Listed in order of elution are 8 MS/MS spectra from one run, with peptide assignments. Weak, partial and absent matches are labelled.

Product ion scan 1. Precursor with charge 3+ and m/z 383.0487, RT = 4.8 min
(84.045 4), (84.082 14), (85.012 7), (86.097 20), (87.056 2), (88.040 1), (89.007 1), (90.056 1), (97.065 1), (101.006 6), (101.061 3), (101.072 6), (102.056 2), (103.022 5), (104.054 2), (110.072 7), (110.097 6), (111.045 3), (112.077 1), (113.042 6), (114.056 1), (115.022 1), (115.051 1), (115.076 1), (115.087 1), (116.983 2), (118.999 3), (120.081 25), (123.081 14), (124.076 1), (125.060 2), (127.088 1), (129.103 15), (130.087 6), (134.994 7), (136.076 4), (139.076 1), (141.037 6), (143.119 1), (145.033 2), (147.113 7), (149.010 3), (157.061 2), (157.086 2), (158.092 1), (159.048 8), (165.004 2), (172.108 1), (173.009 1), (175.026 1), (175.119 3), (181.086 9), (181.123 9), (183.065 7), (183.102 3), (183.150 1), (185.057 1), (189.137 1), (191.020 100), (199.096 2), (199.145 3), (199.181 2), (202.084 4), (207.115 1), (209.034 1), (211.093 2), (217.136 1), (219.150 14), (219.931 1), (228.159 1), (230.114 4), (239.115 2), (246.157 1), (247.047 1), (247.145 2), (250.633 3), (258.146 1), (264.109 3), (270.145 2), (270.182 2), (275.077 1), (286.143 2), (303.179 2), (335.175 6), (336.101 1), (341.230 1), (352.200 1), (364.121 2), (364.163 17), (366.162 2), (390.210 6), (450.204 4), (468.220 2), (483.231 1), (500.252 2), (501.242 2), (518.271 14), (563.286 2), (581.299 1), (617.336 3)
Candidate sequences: not identified
Observed mass: 1146.124 Da

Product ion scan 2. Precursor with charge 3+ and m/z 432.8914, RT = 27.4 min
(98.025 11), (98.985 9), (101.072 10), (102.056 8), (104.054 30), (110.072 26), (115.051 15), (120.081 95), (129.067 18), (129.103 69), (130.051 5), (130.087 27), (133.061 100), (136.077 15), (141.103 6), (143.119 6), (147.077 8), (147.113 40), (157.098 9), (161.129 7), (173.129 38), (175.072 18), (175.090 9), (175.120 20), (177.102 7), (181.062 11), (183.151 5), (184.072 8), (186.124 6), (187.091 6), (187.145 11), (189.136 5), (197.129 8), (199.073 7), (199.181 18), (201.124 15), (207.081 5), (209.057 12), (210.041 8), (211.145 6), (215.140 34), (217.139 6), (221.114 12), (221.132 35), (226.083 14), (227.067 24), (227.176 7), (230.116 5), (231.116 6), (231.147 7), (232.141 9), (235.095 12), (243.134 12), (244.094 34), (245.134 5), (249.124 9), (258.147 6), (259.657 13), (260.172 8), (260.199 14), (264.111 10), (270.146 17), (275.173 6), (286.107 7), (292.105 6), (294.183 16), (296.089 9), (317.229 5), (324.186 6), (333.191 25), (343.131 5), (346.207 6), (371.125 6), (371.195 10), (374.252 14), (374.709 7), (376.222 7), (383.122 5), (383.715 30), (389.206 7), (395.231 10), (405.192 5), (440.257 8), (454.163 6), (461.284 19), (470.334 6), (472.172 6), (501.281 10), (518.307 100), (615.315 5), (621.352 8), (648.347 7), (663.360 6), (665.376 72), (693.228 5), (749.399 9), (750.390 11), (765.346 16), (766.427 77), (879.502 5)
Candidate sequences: none found
Observed mass: 1295.652 Da

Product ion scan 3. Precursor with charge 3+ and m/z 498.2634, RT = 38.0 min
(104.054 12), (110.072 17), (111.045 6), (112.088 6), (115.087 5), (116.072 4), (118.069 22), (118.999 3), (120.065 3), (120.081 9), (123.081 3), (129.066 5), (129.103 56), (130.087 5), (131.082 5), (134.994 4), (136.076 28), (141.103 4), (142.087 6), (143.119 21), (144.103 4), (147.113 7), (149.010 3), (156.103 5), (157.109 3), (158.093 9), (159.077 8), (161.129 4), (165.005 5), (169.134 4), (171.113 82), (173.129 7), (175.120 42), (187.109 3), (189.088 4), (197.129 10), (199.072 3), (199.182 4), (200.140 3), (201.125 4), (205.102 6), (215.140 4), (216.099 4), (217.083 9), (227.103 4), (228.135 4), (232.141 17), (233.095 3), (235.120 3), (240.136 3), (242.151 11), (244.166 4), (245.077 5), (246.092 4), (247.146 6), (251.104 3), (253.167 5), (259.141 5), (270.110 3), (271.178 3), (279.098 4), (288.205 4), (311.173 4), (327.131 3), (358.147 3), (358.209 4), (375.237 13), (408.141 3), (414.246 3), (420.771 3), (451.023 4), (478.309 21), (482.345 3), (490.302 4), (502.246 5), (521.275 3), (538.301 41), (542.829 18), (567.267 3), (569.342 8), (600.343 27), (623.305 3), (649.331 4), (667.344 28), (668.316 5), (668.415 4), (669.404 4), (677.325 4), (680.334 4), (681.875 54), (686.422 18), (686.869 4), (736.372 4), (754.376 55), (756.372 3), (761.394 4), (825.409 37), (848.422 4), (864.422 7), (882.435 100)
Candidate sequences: not identified
Observed mass: 1491.768 Da

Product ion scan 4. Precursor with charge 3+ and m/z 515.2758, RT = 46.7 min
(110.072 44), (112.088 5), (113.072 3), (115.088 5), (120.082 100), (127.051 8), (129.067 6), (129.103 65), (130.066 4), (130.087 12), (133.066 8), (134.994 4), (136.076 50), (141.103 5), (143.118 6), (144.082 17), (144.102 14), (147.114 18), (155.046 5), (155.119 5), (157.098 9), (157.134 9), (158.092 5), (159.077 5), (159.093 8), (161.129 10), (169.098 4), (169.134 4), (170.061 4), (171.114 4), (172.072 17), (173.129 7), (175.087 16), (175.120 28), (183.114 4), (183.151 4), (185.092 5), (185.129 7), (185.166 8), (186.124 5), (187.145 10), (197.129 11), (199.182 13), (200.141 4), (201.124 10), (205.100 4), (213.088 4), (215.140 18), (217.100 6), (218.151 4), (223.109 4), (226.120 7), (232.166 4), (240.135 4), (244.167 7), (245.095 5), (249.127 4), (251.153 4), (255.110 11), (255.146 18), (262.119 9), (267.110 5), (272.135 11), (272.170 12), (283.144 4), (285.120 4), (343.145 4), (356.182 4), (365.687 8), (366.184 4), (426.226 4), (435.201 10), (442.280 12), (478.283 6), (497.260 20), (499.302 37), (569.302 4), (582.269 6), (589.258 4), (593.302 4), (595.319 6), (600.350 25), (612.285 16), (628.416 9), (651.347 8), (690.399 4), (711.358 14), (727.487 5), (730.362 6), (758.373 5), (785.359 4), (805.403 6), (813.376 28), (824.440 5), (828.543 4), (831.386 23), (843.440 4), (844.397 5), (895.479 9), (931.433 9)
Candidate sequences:
  EISRTEDITGGLPR (probable)
Theoretical neutral mass: 1542.8002 Da | Share of listed intensity explained: 21% | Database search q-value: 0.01 | Observed mass: 1542.806 Da
Labelled peaks: 112.088 is immonium R-NH3, 158.092 is y1-NH3, 175.120 is y1, 215.140 is a2, 255.146 is y2-NH3, 272.170 is y2, 442.280 is y4, 499.302 is y5, 569.302 is b5-H2O, 600.350 is y6, 651.347 is y12^2, 813.376 is b7-H2O, 831.386 is b7

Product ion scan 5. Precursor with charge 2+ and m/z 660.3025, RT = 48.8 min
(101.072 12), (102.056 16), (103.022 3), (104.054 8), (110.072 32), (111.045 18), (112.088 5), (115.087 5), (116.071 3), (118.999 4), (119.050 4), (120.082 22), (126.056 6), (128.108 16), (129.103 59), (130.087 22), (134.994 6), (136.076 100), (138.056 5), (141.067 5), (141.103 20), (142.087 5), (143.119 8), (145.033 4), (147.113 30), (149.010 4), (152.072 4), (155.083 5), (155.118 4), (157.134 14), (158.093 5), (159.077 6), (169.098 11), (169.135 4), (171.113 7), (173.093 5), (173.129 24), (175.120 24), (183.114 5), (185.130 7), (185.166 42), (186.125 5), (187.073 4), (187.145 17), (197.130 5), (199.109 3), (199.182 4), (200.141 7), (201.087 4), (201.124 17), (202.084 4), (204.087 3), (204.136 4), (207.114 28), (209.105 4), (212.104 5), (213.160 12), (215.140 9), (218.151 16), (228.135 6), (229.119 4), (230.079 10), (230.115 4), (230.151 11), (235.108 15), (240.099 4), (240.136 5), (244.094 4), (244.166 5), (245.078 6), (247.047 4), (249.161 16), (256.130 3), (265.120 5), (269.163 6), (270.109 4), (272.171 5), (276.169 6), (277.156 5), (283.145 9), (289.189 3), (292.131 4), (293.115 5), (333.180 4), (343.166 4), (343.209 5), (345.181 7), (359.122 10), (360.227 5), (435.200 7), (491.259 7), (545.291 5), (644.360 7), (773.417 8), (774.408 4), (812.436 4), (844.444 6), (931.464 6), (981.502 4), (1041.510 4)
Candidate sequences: unknown
Observed mass: 1318.590 Da

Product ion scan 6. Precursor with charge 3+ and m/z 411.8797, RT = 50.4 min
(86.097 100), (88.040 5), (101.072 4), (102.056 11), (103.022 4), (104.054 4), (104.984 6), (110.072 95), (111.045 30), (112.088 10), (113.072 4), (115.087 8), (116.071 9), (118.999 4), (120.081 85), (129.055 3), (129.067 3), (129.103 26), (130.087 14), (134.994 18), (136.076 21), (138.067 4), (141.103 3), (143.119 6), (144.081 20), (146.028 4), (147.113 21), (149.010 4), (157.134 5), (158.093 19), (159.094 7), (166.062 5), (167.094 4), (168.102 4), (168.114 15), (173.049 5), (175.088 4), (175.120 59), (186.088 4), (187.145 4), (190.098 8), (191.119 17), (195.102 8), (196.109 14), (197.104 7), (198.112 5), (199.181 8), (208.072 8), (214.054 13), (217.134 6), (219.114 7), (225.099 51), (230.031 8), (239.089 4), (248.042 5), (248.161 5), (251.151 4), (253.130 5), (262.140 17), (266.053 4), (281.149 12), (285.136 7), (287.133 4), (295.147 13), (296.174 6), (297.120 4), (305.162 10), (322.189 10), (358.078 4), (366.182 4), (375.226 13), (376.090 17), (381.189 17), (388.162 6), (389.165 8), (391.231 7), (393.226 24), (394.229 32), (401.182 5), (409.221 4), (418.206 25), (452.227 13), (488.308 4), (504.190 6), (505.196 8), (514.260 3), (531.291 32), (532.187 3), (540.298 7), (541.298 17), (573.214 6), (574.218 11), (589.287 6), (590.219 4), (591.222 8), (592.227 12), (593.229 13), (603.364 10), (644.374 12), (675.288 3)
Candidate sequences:
  FHGEFGAIIDK (possible)
Observed mass: 1232.617 Da
Labelled peaks: 86.097 is immonium L/I, 88.040 is immonium D, 102.056 is immonium E, 110.072 is immonium H, 120.081 is immonium F, 129.103 is y1-H2O, 130.087 is y1-NH3, 147.113 is y1, 262.140 is y2, 285.136 is b2, 375.226 is y3, 488.308 is y4, 675.288 is b6

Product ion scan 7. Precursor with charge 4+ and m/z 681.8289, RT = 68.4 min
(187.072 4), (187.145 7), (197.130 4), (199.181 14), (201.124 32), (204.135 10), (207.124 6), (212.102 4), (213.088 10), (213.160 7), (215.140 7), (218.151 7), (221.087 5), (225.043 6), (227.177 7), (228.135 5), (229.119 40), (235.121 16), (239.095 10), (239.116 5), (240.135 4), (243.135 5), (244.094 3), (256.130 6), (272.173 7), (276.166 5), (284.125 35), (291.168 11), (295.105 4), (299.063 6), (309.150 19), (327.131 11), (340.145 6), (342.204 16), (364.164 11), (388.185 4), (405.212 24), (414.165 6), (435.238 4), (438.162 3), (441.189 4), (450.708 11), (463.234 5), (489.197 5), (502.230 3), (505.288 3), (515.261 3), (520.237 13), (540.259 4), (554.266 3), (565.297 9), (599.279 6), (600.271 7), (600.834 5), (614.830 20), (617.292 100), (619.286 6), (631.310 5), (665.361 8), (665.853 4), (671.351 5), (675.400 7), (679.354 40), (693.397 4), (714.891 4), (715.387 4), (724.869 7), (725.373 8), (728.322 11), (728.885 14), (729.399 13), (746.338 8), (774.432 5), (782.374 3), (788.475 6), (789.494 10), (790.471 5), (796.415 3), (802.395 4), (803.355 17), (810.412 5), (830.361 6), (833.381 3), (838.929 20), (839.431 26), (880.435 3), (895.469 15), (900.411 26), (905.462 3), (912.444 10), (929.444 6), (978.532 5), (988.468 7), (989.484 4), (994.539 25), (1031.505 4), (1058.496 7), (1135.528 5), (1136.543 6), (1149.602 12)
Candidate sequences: unknown
Observed mass: 2723.286 Da

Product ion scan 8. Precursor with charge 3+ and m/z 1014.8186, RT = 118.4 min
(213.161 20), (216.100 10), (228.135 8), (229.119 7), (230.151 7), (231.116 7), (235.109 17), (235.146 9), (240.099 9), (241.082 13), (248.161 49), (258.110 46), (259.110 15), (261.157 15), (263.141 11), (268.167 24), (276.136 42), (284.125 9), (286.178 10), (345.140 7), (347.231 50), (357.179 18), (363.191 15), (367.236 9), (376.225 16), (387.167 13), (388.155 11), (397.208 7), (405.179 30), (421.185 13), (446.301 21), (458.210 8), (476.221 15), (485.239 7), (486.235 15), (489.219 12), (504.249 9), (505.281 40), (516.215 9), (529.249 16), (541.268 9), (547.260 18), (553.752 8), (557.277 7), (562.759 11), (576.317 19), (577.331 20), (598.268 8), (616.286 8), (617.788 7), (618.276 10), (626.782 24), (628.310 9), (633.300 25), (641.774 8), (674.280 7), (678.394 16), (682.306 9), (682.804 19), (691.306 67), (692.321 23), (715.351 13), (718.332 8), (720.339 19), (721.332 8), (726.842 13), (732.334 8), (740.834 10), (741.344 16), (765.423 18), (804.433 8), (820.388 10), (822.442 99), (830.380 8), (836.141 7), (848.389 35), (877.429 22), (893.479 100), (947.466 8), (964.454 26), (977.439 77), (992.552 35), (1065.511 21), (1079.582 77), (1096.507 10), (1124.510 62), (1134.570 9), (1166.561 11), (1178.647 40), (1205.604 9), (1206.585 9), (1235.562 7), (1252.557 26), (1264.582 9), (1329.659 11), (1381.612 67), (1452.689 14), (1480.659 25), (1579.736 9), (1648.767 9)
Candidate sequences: no confident match
Observed mass: 3041.434 Da

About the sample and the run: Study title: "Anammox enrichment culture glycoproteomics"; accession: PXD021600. The study's record names Candidatus Kuenenia stuttgartensis and Candidatus Brocadia sapporoensis. Sample conditions: material: enrichment culture biomass. Proteins were proteolysed with trypsin. Fragmentation was carried out by HCD, with Q Exactive as the instrument.